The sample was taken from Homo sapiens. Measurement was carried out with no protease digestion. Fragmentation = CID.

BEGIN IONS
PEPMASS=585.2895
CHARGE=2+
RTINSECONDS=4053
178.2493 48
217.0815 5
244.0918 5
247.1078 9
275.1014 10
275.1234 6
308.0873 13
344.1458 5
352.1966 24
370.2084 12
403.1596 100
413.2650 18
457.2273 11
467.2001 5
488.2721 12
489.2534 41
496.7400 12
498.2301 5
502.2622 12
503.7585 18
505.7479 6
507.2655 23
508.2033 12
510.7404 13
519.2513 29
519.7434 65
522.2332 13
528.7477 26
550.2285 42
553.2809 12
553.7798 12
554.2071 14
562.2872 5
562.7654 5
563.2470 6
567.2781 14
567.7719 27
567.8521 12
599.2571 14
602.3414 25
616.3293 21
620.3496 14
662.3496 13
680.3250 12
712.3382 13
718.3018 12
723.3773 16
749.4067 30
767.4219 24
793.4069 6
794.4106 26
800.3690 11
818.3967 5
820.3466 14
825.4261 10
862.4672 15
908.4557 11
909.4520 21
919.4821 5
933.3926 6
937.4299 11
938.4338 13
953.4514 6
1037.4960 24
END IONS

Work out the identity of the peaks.
- y3, 370.2084
- y4, 507.2655
- y5, 620.3496
- y6, 767.4219
- b2, 275.1014
- b3, 403.1596
- b4, 550.2285
- b6, 800.3690
- b7, 937.4299
- b8++, 519.7434
- y3-H2O, 352.1966
- y4-H2O, 489.2534
- y5-H2O, 602.3414
- y6-H2O, 749.4067
- b8-H2O++, 510.7404
- a2, 247.1078
- a4, 522.2332
- internal HH, 275.1234

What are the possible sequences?
(pyro)-QYQFLHHTL (confidence 0.99)